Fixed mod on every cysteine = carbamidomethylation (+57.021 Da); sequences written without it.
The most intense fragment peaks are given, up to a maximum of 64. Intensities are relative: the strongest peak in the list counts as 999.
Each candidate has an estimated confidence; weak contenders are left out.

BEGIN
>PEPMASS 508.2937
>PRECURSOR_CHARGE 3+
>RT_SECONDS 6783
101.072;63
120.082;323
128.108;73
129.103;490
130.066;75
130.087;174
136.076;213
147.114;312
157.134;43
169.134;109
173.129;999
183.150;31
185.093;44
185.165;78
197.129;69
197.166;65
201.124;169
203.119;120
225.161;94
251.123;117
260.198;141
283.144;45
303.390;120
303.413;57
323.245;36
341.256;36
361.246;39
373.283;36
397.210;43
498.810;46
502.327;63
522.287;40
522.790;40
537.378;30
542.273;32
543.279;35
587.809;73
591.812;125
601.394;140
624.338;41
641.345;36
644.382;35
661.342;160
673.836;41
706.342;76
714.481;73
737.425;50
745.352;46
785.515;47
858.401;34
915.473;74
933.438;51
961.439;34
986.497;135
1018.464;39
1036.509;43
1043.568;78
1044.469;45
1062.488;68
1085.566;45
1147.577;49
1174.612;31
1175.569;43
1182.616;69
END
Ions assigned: {"147.114": "y1", "745.352": "y6", "986.497": "y9", "1085.566": "y10", "1182.616": "y11", "591.812": "y11^2", "641.345": "y12^2", "341.256": "b3", "537.378": "b5", "129.103": "y1-18", "130.087": "y1-17", "225.161": "b2-17", "323.245": "b3-18", "101.072": "immonium Q", "120.082": "immonium F"}
Rank 1: KLVPVAGLVDSFQK + a sodium ion in place of a proton (+21.982 Da) (site open) (prob. 0.40)
Neutral mass: 1521.859 Da

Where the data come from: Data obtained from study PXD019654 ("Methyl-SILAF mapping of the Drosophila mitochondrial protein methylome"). This sample is of Drosophila melanogaster origin. Protein digestion was performed with trypsin. The spectra were recorded with HCD fragmentation.